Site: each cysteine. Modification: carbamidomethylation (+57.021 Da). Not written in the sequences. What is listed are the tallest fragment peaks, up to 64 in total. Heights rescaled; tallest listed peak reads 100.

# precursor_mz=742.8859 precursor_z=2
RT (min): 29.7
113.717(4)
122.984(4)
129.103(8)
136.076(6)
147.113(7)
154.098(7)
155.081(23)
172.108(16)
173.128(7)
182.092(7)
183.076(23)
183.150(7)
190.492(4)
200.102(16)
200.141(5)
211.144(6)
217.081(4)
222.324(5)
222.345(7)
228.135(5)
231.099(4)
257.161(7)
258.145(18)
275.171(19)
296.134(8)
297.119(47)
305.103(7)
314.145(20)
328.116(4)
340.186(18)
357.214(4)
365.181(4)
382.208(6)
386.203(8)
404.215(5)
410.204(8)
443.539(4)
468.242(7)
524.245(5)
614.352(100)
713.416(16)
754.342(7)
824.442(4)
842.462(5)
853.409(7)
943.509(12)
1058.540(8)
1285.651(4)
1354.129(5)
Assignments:
129.103  y1-H2O
147.113  y1
172.108  a2
182.092  b2-H2O
183.076  b2-NH3
183.150  internal PL-CO
200.102  b2
200.141  internal NL-CO
211.144  internal PL
217.081  internal DT
228.135  internal NL
231.099  internal TE
257.161  y2-H2O
258.145  y2-NH3
275.171  y2
296.134  b3-H2O
297.119  b3-NH3
314.145  b3
340.186  internal PLE
357.214  y6²⁺
386.203  y3-H2O
404.215  y3
410.204  b4-NH3
468.242  internal PLEQ
524.245  b5-H2O
614.352  y5
713.416  y6
754.342  b7-H2O
824.442  y7-H2O
842.462  y7
853.409  b8-H2O
943.509  y8
1058.540  y9
1285.651  y11
Proposed sequence: QANLDTEVPLEQK (0.99)
Elemental formula: C63H105N17O24
Monoisotopic mass: 1483.7518 Da
Mass error: +3.6 ppm
Cleavages seen: 10 of 12
Source protein: General stress protein FMN-binding split barrel domain-containing protein (SMACR_00802, A0A8S8ZZU6)
Location: 74-86
Organism: Sordaria macrospora

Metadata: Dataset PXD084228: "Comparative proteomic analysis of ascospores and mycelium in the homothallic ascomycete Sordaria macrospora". In terms of species, the sample is from Sordaria macrospora. The sample: genotype: wild type; medium: SWG medium. The peptides come from proteins digested with trypsin. These are HCD spectra acquired on Q Exactive HF.